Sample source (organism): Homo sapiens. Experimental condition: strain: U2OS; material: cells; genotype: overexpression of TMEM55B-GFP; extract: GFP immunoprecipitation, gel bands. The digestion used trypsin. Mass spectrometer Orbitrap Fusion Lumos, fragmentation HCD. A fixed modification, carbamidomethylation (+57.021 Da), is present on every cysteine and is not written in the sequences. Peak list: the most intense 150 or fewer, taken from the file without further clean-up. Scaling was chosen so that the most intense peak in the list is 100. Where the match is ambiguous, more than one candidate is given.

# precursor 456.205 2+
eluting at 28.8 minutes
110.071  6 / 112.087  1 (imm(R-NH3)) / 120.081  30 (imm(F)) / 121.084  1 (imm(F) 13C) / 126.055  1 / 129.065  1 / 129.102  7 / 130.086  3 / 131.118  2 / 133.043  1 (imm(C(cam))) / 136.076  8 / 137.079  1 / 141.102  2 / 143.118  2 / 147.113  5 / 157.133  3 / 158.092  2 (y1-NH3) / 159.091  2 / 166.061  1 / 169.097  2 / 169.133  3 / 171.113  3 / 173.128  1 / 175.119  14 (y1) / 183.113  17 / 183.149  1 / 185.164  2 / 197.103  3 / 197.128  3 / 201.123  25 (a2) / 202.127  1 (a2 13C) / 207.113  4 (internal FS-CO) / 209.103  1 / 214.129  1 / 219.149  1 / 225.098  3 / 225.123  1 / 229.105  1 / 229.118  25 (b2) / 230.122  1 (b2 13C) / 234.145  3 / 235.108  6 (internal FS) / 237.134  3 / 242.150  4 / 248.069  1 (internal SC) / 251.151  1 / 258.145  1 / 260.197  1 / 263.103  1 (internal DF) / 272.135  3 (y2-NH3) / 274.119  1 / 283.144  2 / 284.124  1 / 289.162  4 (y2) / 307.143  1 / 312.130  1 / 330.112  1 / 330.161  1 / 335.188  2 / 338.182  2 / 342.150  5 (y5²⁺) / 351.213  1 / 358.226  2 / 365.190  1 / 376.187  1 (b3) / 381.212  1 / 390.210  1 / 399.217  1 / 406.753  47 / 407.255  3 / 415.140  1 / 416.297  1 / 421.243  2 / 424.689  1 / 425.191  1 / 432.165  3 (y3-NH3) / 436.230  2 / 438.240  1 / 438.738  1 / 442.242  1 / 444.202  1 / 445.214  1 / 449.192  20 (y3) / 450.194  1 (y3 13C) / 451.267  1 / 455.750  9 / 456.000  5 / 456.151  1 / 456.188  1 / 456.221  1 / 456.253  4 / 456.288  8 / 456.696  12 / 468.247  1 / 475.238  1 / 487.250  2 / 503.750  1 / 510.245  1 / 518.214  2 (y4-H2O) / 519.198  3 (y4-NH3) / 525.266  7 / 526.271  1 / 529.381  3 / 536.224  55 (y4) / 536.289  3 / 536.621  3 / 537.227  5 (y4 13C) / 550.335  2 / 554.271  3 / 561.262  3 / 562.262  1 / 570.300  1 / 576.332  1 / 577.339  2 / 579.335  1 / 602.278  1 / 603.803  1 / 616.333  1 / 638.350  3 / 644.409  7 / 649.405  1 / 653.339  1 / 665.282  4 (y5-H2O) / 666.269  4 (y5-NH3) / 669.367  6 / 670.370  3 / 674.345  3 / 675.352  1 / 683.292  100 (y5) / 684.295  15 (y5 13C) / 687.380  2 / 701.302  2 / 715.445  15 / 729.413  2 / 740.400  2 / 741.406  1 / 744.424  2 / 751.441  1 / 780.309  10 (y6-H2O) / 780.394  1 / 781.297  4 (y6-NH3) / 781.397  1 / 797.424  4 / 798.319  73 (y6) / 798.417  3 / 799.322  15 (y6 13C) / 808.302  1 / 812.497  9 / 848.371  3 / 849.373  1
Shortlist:
1. LDFSCNR	0.99
Formula: C37H58N12O13S | Theoretical neutral mass: 910.3967 Da | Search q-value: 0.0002 | Protein: Leucine-rich repeat and calponin homology domain-containing protein 4 (LRCH4, O75427) | Species: Homo sapiens